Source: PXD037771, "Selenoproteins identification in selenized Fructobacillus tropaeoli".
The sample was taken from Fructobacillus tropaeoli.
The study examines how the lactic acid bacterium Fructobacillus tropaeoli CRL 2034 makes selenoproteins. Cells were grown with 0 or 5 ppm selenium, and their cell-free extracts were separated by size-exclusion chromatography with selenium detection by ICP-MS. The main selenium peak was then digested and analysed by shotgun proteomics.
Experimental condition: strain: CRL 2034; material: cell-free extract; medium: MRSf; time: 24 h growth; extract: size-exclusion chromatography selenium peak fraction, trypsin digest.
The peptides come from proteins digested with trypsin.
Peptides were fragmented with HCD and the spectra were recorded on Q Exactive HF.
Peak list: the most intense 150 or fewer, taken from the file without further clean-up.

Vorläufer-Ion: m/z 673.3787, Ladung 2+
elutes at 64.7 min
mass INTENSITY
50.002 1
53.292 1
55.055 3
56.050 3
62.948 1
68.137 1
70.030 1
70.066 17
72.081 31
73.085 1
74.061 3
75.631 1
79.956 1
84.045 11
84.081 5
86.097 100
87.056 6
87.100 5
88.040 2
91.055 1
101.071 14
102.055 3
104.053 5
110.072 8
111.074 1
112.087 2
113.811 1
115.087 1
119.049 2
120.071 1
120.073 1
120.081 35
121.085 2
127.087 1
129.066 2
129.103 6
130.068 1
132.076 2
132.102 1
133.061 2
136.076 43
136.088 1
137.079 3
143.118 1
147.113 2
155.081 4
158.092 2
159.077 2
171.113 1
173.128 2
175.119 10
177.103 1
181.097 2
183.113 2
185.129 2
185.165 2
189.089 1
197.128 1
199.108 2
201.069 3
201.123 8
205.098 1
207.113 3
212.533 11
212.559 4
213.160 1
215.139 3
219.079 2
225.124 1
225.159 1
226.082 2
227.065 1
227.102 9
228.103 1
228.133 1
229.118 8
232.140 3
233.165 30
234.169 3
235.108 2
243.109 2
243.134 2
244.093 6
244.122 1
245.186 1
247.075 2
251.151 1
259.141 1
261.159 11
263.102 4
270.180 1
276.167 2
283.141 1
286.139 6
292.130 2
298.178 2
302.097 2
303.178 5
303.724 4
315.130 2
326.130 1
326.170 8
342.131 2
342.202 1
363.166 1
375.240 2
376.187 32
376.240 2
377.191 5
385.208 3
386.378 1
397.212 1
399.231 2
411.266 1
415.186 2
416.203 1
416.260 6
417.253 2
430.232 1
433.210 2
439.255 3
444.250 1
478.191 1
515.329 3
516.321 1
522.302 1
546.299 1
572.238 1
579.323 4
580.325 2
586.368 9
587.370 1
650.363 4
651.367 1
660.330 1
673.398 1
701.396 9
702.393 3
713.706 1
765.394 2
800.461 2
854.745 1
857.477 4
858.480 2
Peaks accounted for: 175.119 y1 | 232.140 y2 | 303.178 y3 | 416.260 y4 | 515.329 y5 | 586.368 y6 | 701.396 y7 | 800.461 y8 | 857.477 y9 | 261.159 b2 | 376.187 b3 | 546.299 b5 | 158.092 y1-NH3 | 399.231 y4-NH3 | 233.165 a2 | 101.071 int AG-CO | 129.066 int AG | 143.118 int LG-CO | 171.113 int LG | 185.129 int IA | 185.165 int VI-CO | 201.123 int DL-CO | 213.160 int VI | 229.118 int DL | 235.108 int FD-CO | 263.102 int FD | 270.180 int LGV | 286.139 int DLG | 385.208 int DLGV | 433.210 int FDLG | 72.081 immonium V | 86.097 immonium L/I | 88.040 immonium D | 112.087 immonium R-NH3 | 120.081 immonium F | 73.085 immonium V isotope | 87.100 immonium L/I isotope | 121.085 immonium F isotope | 234.169 a2 isotope | 377.191 b3 isotope | 587.370 y6 isotope | 702.393 y7 isotope | 858.480 y9 isotope
Top candidate: LFDLGVDAVIAGR (prob. 99%)
Theoretical neutral mass: 1344.7402 Da; Error: +2.0 ppm; Intensity explained: 57%; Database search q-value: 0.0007; Observed mass: 1344.743 Da; Termini: one end was not made by the enzyme; Residues whose order the peaks leave open: L1-F2